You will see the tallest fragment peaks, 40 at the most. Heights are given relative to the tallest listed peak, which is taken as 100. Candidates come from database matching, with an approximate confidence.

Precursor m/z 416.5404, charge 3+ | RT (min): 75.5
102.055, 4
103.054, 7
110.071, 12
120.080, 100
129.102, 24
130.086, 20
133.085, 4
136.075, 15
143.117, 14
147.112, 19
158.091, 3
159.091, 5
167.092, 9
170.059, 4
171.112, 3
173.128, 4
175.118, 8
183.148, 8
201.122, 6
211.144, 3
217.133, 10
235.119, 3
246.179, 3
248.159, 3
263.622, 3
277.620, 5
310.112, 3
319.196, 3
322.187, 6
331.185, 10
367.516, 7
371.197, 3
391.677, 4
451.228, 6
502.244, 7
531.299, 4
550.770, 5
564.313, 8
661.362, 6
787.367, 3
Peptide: FPFDH(cam)LDATK
Chance of being right: 0.55
Alternatives: FPFDHLD(cam)ATK, 0.15
The doubt is over which residue is modified.
What each peak is (first sequence):
imm(H) 110.071
imm(F) 120.080
y1-H2O 129.102
y1-NH3 130.086
y1 147.112
a2 217.133
y2 248.159
internal-DH(cam) 310.112
y3 319.196
y9³⁺ 367.516
y6²⁺ 371.197
y8²⁺ 502.244
y9²⁺ 550.770

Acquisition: Digestion enzyme: trypsin. Instrument = Q Exactive; fragmentation = HCD.